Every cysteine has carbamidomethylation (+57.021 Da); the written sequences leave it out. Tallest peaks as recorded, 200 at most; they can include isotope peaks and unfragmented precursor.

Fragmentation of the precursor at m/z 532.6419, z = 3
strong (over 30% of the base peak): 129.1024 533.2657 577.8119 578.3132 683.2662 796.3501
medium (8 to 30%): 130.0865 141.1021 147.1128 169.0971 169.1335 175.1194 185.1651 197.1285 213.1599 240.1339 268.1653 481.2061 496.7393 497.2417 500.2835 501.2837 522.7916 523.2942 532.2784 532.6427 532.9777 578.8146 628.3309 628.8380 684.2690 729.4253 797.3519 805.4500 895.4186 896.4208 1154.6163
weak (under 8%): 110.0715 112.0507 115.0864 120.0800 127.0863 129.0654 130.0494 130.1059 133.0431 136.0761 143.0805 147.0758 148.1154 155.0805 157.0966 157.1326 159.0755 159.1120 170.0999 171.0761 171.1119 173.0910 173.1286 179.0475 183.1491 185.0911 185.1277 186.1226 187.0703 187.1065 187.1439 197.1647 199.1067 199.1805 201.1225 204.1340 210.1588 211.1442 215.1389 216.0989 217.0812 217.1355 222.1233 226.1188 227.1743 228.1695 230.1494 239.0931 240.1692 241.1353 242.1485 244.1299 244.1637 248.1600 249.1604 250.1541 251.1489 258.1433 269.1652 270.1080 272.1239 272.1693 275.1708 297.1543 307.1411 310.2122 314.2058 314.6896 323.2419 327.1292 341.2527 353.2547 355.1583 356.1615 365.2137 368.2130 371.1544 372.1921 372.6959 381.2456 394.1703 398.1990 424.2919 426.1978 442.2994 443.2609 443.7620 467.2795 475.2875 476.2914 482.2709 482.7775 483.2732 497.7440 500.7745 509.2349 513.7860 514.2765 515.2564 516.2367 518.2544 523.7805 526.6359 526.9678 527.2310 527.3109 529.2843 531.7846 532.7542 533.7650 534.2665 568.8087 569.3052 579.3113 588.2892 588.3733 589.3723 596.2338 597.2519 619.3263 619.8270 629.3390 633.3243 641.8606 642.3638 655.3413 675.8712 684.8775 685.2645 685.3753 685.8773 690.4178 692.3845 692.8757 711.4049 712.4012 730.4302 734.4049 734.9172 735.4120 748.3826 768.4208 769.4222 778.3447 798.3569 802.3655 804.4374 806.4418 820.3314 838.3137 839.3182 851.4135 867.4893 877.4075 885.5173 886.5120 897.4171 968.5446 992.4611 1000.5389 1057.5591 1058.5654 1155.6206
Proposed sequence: KVLTPGDGVTKPQAGK
Estimated probability: 0.50
Alternative assignments: KVITPGDGVTKPQAGK (0.50)
Observed mass: 1594.904 Da
Peaks accounted for, assuming the first: {"129.10": "y1-H2O+", "130.09": "y1-NH3+", "130.11": "y1-H2O+ M+1", "147.11": "y1+", "148.12": "y1+ M+1", "186.12": "y2-H2O+", "187.11": "y2-NH3+", "204.13": "y2+", "210.16": "b2-H2O+", "211.14": "b2-NH3+", "228.17": "b2+", "258.14": "y3-NH3+", "270.11": "int PGD", "272.12": "int DGV", "275.17": "y3+", "297.15": "int PQA", "314.21": "int VLT", "314.69": "y6++", "323.24": "b3-H2O+", "327.13": "int PGDG", "341.25": "b3+", "365.21": "y7++", "371.15": "int TPGD", "424.29": "b4-H2O+", "426.20": "int PGDGV", "442.30": "b4+", "443.26": "y9++", "443.76": "y9++ M+1", "500.28": "y5+", "500.77": "y10++", "501.28": "y5+ M+1", "526.64": "precursor-H2O+++", "526.97": "precursor-NH3+++", "529.28": "y11++", "532.64": "precursor+++", "532.98": "precursor+++ M+1", "568.81": "y12-H2O++", "569.31": "y12-H2O++ M+1", "577.81": "y12++", "578.31": "y12++ M+1", "578.81": "y12++ M+2", "579.31": "y12++ M+3", "619.33": "y13-H2O++", "619.83": "y13-H2O++ M+1", "628.33": "y13++", "628.84": "y13++ M+1", "629.34": "y13++ M+2", "675.87": "y14-H2O++", "684.88": "y14++", "685.38": "y14++ M+1", "685.88": "y14++ M+2", "711.40": "b7+", "729.43": "y7+", "730.43": "y7+ M+1", "734.40": "y15++", "768.42": "b8+", "769.42": "b8+ M+1", "867.49": "b9+", "885.52": "y9+", "968.54": "b10+", "1000.54": "y10+", "1057.56": "y11+", "1058.57": "y11+ M+1", "1154.62": "y12+", "1155.62": "y12+ M+1"}

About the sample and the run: Sample species: Giardia lamblia ATCC 50803. Recorded for this sample: material: trophozoite cells; medium: TYI-S-33; strain: WB-C6; genotype: parental, metronidazole sensitive. The protease used was trypsin. MS2 spectra: HCD, acquired on Q Exactive Plus.